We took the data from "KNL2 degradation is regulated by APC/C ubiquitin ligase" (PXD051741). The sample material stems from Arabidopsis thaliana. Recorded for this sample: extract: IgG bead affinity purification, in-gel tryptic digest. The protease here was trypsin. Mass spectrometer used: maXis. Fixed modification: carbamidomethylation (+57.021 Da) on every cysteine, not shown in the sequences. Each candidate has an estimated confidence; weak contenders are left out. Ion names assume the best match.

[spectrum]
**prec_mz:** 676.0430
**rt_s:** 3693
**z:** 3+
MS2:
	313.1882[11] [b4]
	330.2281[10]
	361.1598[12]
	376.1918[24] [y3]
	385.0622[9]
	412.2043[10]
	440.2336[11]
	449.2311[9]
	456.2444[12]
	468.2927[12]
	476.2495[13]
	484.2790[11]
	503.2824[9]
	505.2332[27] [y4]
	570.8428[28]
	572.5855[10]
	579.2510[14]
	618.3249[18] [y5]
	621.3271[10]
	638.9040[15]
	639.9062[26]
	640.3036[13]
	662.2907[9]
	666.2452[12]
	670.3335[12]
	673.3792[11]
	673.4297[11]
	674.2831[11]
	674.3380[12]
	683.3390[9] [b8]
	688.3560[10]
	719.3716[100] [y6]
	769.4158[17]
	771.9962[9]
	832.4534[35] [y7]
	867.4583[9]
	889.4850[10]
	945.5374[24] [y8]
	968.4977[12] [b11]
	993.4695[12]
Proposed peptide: VGGVSPADITALLITLESNR
Posterior probability: 0.90
Mods: none | Chemical formula: C88H152N24O30 | Monoisotopic mass: 2025.1106 Da | Mass error: -1.7 ppm | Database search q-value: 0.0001 | Observed mass: 2025.107 Da | Order taken from the database: V1-V4, S5-D8, I9-A11, S18-R20